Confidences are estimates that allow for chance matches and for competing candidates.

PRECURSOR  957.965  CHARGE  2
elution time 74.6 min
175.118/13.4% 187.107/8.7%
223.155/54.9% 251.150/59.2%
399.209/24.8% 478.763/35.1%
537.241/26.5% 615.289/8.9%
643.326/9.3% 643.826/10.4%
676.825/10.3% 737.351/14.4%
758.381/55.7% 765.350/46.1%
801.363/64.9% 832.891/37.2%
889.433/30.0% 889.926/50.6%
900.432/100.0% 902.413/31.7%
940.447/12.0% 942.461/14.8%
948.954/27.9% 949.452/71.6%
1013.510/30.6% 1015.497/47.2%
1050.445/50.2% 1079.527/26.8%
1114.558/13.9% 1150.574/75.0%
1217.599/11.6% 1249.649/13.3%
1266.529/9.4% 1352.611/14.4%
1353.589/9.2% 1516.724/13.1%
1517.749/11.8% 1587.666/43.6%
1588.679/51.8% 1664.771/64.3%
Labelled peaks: 175.118 -> y1, 399.209 -> y3, 615.289 -> y5, 801.363 -> y6, 900.432 -> y7, 1013.510 -> y8, 1150.574 -> y9, 1249.649 -> y10, 1664.771 -> y14, 832.891 -> y14++, 889.433 -> y15++, 251.150 -> b2, 537.241 -> b5, 765.350 -> b7, 902.413 -> b8, 1015.497 -> b9, 1114.558 -> b10, 1516.724 -> b13, 223.155 -> a2, 948.954 -> p-H2O++, 949.452 -> p-NH3++
ID: HLGNDEVHIVWSEHSR 99%
Modifications: none
Calculated monoisotopic mass: 1913.9133 Da
Backbone bonds with an ion: 11 of 15
Source protein: Ral GTPase-activating protein subunit alpha-2 (RALGAPA2, Q2PPJ7)
Organism: Homo sapiens
Precursor neutral mass: 1913.915 Da

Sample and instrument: The biological material was derived from Homo sapiens. The sample: material: peripheral blood mononuclear cell nuclear extract; treatment: none (nuclear proteome); extract: nuclear extract, FASP digest; method: label-free, SAX fractionation; fraction: SAX pH 6. Digestion: trypsin. Fragmentation method: HCD.